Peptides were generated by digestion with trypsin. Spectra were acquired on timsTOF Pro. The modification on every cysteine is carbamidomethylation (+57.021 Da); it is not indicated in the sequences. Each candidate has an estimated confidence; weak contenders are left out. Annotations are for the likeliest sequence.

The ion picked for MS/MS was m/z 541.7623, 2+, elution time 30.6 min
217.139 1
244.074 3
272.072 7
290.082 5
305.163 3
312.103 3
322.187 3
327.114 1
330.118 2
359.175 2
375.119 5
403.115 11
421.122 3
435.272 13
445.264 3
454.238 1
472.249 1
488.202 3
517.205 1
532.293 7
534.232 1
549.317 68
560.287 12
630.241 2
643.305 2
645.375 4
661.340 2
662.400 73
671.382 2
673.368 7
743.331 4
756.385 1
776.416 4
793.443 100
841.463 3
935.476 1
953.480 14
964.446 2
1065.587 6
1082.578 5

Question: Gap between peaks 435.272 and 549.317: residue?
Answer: The distance between the peaks is 114.045, which fits the residue mass of asparagine (N), 114.043.

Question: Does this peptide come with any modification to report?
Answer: None to report.

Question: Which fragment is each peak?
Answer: 322.187 (y2) | 435.272 (y3) | 549.317 (y4) | 662.400 (y5) | 793.443 (y6) | 953.480 (y7) | 290.082 (b2) | 421.122 (b3) | 305.163 (y2-17) | 532.293 (y4-17) | 645.375 (y5-17) | 776.416 (y6-17) | 272.072 (b2-18) | 403.115 (b3-18) | 630.241 (b5-18) | 743.331 (b6-18) | 359.175 (int(MIN))

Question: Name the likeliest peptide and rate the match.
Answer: ECMINIFR
Estimated probability: 0.99

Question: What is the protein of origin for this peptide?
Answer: inositol-3-phosphate synthase (AM588_10007523, A0A0W8DP96), residues 485 to 492 (shared; other genes: 2).

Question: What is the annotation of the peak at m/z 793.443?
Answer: m/z 793.443 is labelled y6, which refers to the last 6 residues (MINIFR), charge 1+.